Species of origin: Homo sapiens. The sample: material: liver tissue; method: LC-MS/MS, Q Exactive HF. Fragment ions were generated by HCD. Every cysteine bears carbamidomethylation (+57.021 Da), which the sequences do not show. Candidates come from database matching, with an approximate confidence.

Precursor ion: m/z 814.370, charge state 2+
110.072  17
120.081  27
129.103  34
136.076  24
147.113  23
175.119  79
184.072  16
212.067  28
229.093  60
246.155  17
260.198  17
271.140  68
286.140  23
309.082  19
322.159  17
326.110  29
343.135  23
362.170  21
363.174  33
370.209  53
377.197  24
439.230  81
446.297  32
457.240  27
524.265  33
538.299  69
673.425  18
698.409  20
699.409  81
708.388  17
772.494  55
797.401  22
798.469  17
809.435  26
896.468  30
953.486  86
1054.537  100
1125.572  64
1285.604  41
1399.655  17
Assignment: NNNCATGSTALFMAR, probability 99%
Calculated mass: 1626.7243 Da | Bond coverage: 12 of 14 | Organism: Homo sapiens | Order not shown by the fragments: A10-L11
Fragment assignments: immonium F at 120.08 | y(1) at 175.12 | b(2)-NH3 at 212.07 | b(2) at 229.09 | y(2) at 246.16 | b(3)-NH3 at 326.11 | b(3) at 343.14 | y(3) at 377.20 | y(4) at 524.27 | y(6) at 708.39 | y(7) at 809.44 | y(8) at 896.47 | y(9) at 953.49 | y(10) at 1054.54 | y(11) at 1125.57 | y(12) at 1285.60 | y(13) at 1399.66